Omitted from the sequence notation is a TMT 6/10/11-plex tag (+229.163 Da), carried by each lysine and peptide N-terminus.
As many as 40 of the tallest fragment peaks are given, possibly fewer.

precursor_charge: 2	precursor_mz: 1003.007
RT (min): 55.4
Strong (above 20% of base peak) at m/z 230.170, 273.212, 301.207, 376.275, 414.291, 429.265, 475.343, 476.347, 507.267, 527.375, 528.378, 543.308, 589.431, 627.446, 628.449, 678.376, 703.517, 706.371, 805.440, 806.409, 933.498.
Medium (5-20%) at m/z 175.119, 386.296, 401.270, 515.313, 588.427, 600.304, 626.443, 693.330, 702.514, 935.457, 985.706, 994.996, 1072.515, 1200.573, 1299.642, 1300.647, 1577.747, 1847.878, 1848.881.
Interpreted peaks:
y(1)+ +R	175.119
y(4)+ +FQG	507.267
y(6)+ +GE	693.330
y(7)+ +L	806.409
y(8)+ +E	935.457
y(9)+ +H	1072.515
y(10)+ +Q	1200.573
y(11)+ +V	1299.642
b(1)+ +A	301.207
b(2)+ +Q	429.265
b(3)+ +N	543.308
b(4)+ +Y	706.371
b(5)+ +V	805.440
b(6)+ +Q	933.498
b(8)++ +HE	600.304
a(1)+	273.212
a(2)+	401.270
a(3)+	515.313
a(4)+	678.376
cleaved tag	230.170
y(11)+ isotope	1300.647
Likeliest peptide: AQNYVQHELGEFQGR (almost certain)
Mods: only the fixed ones | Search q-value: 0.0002 | Organism: Drosophila melanogaster | Observed mass: 2003.999 Da | Residues the ladder does not order: G10-E11, F12-G14

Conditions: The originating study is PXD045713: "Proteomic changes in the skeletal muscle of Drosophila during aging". Species: Drosophila melanogaster. Protease for the digest: trypsin. Fragment spectra were generated by HCD and measured on Orbitrap Fusion.